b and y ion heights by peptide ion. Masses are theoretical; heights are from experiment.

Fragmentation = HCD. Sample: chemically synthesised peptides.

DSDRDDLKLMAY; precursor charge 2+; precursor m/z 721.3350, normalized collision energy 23
    182.081|7 y1+
    253.118|12 y2+
    384.159|20 y3+
    473.217|9 b8++
    497.243|9 y4+
    529.759|37 b9++
    562.792|8 y9++
    589.221|3 b5+
    595.280|91 b10++
    625.338|5 y5+
    630.798|100 b11++
    663.822|22 y11++
    704.248|32 b6+
    738.422|15 y6+
    817.332|34 b7+
    945.427|37 b8+
    1058.511|27 b9+
    1189.552|5 b10+

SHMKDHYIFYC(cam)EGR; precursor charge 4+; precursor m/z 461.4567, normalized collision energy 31
    175.119|15 y1+
    181.095|4 y3++
    225.098|51 b2+
    232.140|70 y2+
    261.110|10 y4++
    342.642|2 y5++
    356.139|12 b3+
    361.183|100 y3+
    368.663|1 b6++
    450.195|27 b7++
    484.234|4 b4+
    506.737|50 b8++
    521.214|95 y4+
    554.250|1 y8++
    580.271|61 b9++
    661.803|15 b10++
    684.277|15 y5+
    736.320|2 b6+
    899.383|5 b7+
    1012.467|4 b8+
    1159.535|2 b9+

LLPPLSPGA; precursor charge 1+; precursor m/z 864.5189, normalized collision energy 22
    534.365|2 b5+
    541.298|1 y6+
    621.397|23 b6+
    638.351|100 y7+
    775.471|1 b8+